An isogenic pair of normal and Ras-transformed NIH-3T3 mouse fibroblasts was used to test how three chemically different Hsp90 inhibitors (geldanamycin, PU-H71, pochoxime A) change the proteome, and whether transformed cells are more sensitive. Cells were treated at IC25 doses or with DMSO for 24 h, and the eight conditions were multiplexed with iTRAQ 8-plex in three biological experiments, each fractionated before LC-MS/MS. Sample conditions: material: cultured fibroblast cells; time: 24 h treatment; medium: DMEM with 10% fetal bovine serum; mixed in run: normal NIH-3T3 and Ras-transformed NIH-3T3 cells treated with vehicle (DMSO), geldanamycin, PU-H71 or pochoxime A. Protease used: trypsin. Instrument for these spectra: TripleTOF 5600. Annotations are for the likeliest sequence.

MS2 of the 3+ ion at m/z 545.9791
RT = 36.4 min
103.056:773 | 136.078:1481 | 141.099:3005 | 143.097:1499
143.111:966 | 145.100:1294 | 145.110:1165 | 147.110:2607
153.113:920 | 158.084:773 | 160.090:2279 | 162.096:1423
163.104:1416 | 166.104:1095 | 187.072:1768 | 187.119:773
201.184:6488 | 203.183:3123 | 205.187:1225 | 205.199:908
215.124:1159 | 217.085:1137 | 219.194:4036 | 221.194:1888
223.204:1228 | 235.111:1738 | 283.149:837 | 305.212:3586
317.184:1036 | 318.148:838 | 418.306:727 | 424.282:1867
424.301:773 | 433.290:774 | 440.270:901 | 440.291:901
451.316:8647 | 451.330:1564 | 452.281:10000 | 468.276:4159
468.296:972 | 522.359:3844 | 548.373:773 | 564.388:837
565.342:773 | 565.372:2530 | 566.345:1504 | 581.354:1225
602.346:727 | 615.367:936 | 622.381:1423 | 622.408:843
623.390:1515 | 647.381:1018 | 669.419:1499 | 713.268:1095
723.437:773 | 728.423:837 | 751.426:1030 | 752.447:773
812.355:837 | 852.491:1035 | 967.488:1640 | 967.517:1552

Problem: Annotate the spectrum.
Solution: 451.316 y1 +K[iTRAQ8plex], 522.359 y2 +A, 669.419 y3 +F, 452.281 b1 +[iTRAQ8plex]-F, 565.372 b2 +L, 622.381 b3 +G, 751.426 b4 +E, 852.491 b5 +T, 967.517 b6 +D, 424.282 a1, 723.437 a4, 305.212 tag ion

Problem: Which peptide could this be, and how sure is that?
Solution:
  [iTRAQ8plex]-FLGETDFAK[iTRAQ8plex] (confidence 99%)

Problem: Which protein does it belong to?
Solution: CAP-Gly domain-containing linker protein 1 (Clip1, Q922J3), residues 229 to 237.

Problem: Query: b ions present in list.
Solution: b1, b2, b3, b4, b5 and b6.

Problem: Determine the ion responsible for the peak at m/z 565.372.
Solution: At m/z 565.372 the ion is b2, which denotes the first 2 residues (FL), charge 1+.

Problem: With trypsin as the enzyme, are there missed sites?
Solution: No site was missed.